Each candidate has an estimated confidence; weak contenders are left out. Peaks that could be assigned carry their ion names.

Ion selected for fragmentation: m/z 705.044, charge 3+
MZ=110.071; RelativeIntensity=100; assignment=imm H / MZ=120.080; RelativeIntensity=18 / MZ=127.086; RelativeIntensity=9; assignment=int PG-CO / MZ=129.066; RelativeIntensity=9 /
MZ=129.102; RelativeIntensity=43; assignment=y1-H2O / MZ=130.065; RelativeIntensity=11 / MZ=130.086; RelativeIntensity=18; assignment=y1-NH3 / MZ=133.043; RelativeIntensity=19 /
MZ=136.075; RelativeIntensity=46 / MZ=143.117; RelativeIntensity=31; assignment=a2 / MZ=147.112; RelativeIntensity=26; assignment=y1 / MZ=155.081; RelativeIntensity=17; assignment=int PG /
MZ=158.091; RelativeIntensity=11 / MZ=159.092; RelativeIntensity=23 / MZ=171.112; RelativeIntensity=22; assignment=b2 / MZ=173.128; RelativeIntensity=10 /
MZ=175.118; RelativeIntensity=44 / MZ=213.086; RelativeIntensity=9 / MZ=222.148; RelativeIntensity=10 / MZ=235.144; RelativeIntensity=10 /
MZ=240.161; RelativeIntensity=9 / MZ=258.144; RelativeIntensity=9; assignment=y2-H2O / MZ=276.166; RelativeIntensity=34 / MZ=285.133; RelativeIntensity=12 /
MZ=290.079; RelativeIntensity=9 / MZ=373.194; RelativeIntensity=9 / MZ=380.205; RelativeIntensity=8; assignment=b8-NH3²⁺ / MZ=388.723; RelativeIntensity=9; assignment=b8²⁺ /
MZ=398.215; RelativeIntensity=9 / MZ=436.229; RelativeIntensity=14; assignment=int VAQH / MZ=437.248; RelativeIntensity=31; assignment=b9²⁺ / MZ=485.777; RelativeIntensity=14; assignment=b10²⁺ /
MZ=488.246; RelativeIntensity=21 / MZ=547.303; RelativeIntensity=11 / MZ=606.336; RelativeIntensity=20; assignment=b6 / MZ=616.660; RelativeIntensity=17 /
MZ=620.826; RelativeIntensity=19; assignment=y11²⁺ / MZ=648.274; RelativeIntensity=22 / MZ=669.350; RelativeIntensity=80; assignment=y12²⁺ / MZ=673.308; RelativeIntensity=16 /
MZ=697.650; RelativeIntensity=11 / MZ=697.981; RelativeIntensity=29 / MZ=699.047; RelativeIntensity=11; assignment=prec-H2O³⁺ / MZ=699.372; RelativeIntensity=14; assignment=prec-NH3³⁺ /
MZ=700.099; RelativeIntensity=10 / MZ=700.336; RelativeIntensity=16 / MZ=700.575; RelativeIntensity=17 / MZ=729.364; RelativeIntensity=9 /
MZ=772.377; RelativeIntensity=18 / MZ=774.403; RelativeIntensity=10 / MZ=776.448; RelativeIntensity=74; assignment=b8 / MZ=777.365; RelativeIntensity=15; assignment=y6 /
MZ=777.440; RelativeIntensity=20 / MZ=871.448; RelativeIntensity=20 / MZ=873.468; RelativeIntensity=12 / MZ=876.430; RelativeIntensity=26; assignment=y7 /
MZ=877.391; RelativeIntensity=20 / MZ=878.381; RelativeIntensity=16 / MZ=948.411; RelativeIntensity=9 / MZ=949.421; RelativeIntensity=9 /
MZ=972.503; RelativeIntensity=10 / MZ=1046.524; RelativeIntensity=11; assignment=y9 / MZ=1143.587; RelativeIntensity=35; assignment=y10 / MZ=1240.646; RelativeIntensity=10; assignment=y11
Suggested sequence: AVVAQHVAPPPGIVE(+57.02)IDSEK
Est. probability: 0.20
Next best: AVVAQHVAPPPGIVEID(+57.02)SEK [0.15]; other [0.65]
Observed mass: 2112.110 Da

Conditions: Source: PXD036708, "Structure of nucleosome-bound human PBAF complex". Organism: Homo sapiens. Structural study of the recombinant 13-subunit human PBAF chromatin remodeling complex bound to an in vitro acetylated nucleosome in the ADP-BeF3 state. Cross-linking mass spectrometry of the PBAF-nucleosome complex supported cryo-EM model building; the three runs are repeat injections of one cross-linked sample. Recorded for this sample: strain: Expi293F; material: purified recombinant PBAF complex bound to acetylated nucleosome; treatment: DSS cross-linking with ADP-BeF3. Peptides were produced with trypsin as the protease. Instrument used: Q Exactive. Fragmentation used: HCD.